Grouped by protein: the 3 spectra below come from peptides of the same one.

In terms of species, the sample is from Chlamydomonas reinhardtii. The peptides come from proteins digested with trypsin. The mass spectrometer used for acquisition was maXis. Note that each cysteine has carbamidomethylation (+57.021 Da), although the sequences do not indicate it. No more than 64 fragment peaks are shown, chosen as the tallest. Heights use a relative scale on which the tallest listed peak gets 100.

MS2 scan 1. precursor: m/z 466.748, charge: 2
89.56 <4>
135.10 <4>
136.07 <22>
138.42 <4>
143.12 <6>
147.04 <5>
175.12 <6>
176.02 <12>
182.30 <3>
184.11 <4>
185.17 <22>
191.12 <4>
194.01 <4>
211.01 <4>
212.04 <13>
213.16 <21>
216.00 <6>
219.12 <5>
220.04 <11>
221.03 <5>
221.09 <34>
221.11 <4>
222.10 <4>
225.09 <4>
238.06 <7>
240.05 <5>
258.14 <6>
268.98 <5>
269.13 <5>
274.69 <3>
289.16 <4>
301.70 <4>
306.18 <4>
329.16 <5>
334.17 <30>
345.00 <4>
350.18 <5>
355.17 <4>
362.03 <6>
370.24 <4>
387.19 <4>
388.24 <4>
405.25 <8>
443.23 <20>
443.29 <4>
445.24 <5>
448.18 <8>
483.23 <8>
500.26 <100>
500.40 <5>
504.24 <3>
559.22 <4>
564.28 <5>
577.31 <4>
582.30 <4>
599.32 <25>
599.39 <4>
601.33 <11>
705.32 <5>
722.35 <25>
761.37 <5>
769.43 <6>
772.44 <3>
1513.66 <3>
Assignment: YGLVGPNGR 99%
Interpreted peaks:
89.56 <4> (none)
135.10 <4> (none)
136.07 <22> (imm(Y))
138.42 <4> (none)
143.12 <6> (none)
147.04 <5> (none)
175.12 <6> (y1)
176.02 <12> (none)
182.30 <3> (none)
184.11 <4> (none)
185.17 <22> (LV-CO internal)
191.12 <4> (none)
194.01 <4> (none)
211.01 <4> (none)
212.04 <13> (none)
213.16 <21> (LV internal)
216.00 <6> (none)
219.12 <5> (none)
220.04 <11> (none)
221.03 <5> (none)
221.09 <34> (b2)
221.11 <4> (none)
222.10 <4> (none)
225.09 <4> (none)
238.06 <7> (none)
240.05 <5> (none)
258.14 <6> (none)
268.98 <5> (none)
269.13 <5> (none)
274.69 <3> (none)
289.16 <4> (none)
301.70 <4> (none)
306.18 <4> (a3)
329.16 <5> (y3-NH3)
334.17 <30> (b3)
345.00 <4> (none)
350.18 <5> (none)
355.17 <4> (none)
362.03 <6> (none)
370.24 <4> (none)
387.19 <4> (none)
388.24 <4> (none)
405.25 <8> (none)
443.23 <20> (y4)
443.29 <4> (none)
445.24 <5> (none)
448.18 <8> (none)
483.23 <8> (y5-NH3)
500.26 <100> (y5)
500.40 <5> (none)
504.24 <3> (none)
559.22 <4> (none)
564.28 <5> (none)
577.31 <4> (none)
582.30 <4> (y6-NH3)
599.32 <25> (y6)
599.39 <4> (none)
601.33 <11> (none)
705.32 <5> (none)
722.35 <25> (none)
761.37 <5> (none)
769.43 <6> (y8)
772.44 <3> (none)
1513.66 <3> (none)

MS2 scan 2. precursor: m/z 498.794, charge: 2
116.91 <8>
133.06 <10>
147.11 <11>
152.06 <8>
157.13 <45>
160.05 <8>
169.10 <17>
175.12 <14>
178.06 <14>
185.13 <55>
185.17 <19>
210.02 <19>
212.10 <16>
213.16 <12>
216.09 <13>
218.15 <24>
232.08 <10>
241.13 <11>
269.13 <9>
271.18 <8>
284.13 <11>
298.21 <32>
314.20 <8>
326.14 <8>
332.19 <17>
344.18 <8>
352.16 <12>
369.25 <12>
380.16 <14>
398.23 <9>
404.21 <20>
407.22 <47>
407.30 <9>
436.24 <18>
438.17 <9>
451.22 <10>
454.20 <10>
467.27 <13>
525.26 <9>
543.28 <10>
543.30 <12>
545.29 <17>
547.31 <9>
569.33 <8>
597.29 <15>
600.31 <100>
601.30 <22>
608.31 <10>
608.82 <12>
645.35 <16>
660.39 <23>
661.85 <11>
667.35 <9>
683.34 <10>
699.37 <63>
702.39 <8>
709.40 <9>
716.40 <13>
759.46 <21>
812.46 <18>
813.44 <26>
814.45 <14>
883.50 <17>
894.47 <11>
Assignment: IAIVGPNGAGK 99%
Interpreted peaks:
116.91 <8> (none)
133.06 <10> (none)
147.11 <11> (y1)
152.06 <8> (none)
157.13 <45> (a2)
160.05 <8> (none)
169.10 <17> (none)
175.12 <14> (none)
178.06 <14> (none)
185.13 <55> (b2)
185.17 <19> (none)
210.02 <19> (none)
212.10 <16> (none)
213.16 <12> (none)
216.09 <13> (none)
218.15 <24> (none)
232.08 <10> (none)
241.13 <11> (none)
269.13 <9> (none)
271.18 <8> (none)
284.13 <11> (none)
298.21 <32> (b3)
314.20 <8> (none)
326.14 <8> (GPNG internal)
332.19 <17> (y4)
344.18 <8> (none)
352.16 <12> (none)
369.25 <12> (none)
380.16 <14> (none)
398.23 <9> (none)
404.21 <20> (none)
407.22 <47> (none)
407.30 <9> (none)
436.24 <18> (none)
438.17 <9> (none)
451.22 <10> (none)
454.20 <10> (none)
467.27 <13> (none)
525.26 <9> (none)
543.28 <10> (y6)
543.30 <12> (none)
545.29 <17> (none)
547.31 <9> (none)
569.33 <8> (none)
597.29 <15> (none)
600.31 <100> (y7)
601.30 <22> (none)
608.31 <10> (none)
608.82 <12> (none)
645.35 <16> (none)
660.39 <23> (none)
661.85 <11> (none)
667.35 <9> (none)
683.34 <10> (none)
699.37 <63> (y8)
702.39 <8> (none)
709.40 <9> (none)
716.40 <13> (none)
759.46 <21> (none)
812.46 <18> (y9)
813.44 <26> (none)
814.45 <14> (none)
883.50 <17> (y10)
894.47 <11> (none)

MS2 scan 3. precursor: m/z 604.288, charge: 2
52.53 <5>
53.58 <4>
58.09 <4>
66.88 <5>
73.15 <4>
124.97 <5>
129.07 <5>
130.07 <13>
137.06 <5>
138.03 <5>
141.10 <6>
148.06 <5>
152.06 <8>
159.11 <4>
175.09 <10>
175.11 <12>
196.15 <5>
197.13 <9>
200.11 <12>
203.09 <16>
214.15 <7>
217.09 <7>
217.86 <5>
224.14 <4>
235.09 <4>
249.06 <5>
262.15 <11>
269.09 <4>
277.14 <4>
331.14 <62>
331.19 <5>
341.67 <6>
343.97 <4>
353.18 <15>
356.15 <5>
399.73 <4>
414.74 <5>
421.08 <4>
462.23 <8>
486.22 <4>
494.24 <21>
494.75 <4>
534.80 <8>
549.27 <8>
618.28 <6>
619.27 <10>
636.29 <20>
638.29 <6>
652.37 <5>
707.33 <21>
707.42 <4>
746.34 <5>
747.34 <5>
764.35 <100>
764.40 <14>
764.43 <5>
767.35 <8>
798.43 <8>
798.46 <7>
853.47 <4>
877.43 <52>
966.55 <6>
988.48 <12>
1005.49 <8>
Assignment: MAQIGASSAESR 99%
Interpreted peaks:
52.53 <5> (none)
53.58 <4> (none)
58.09 <4> (none)
66.88 <5> (none)
73.15 <4> (none)
124.97 <5> (none)
129.07 <5> (none)
130.07 <13> (none)
137.06 <5> (none)
138.03 <5> (none)
141.10 <6> (none)
148.06 <5> (none)
152.06 <8> (none)
159.11 <4> (none)
175.09 <10> (none)
175.11 <12> (none)
196.15 <5> (none)
197.13 <9> (none)
200.11 <12> (none)
203.09 <16> (b2)
214.15 <7> (none)
217.09 <7> (none)
217.86 <5> (none)
224.14 <4> (none)
235.09 <4> (none)
249.06 <5> (none)
262.15 <11> (y2)
269.09 <4> (none)
277.14 <4> (none)
331.14 <62> (b3)
331.19 <5> (none)
341.67 <6> (none)
343.97 <4> (none)
353.18 <15> (none)
356.15 <5> (none)
399.73 <4> (none)
414.74 <5> (none)
421.08 <4> (none)
462.23 <8> (y4)
486.22 <4> (none)
494.24 <21> (y10-H2O++)
494.75 <4> (none)
534.80 <8> (none)
549.27 <8> (y5)
618.28 <6> (y6-H2O)
619.27 <10> (y6-NH3)
636.29 <20> (y6)
638.29 <6> (none)
652.37 <5> (none)
707.33 <21> (y7)
707.42 <4> (none)
746.34 <5> (b8)
747.34 <5> (none)
764.35 <100> (y8)
764.40 <14> (none)
764.43 <5> (none)
767.35 <8> (none)
798.43 <8> (none)
798.46 <7> (none)
853.47 <4> (none)
877.43 <52> (y9)
966.55 <6> (none)
988.48 <12> (none)
1005.49 <8> (y10)

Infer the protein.
ABC transporter domain-containing protein (CHLRE_01g034950v5, A0A2K3E754).

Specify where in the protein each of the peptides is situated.
YGLVGPNGR (211-219), MAQIGASSAESR (306-317), IAIVGPNGAGK (544-554).

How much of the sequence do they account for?
Together they cover 32 out of 740 residues (4%).